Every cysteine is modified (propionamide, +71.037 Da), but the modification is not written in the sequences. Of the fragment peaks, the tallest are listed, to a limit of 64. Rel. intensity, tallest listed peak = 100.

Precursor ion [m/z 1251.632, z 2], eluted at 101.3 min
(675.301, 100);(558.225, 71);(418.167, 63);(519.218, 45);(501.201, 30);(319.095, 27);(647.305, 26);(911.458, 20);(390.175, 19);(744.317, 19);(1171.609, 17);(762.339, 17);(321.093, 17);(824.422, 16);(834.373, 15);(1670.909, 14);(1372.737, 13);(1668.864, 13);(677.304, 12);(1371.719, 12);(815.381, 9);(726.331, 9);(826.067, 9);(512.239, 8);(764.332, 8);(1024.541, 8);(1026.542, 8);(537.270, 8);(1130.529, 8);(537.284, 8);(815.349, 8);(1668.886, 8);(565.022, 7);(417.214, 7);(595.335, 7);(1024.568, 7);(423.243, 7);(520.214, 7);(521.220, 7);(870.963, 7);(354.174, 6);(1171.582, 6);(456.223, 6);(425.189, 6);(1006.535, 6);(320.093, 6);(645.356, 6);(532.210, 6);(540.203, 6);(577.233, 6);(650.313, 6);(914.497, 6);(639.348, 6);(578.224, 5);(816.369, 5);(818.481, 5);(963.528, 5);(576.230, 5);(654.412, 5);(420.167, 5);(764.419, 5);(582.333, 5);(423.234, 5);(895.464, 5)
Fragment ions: 423.234 y_3+ | 537.284 y_4+ | 824.422 y_7+ | 911.458 y_8+ | 1024.541 y_9+ | 1171.609 y_10+ | 1371.719 y_12+ | 1668.886 y_15+ | 963.528 y_18++ | 320.093 b_2+ | 520.214 b_4+ | 577.233 b_5+ | 834.373 b_8+ | 1006.535 y_9-H2O+ | 816.369 b_8-H2O+
Assignment: [Carbamyl]-M[Oxidation]EVTGVSAPTVTVFISSSLNTFR - good
Chemical formula: C109H176N28O37S | Theoretical neutral mass: 2501.2472 Da | Intensity explained: 17% | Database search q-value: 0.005 | Species: Homo sapiens | Measured neutral mass: 2501.249 Da | Stretches of unproven order: M1-E2, V3-T4, V6-A8, P9-V11, T12-V13, S17-L19, T21-R23

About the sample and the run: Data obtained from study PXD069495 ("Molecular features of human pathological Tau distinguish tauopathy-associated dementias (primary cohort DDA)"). The sample is from Homo sapiens. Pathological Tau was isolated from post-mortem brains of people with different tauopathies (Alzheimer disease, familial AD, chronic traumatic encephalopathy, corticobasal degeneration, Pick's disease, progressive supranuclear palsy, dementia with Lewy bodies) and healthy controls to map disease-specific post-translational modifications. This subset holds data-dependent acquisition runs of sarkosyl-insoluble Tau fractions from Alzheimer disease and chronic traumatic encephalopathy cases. Sample details: material: cerebral cortex; clinical group: chronic traumatic encephalopathy; extract: sarkosyl-insoluble fraction. The sample was digested using trypsin. Source instrument: timsTOF Pro.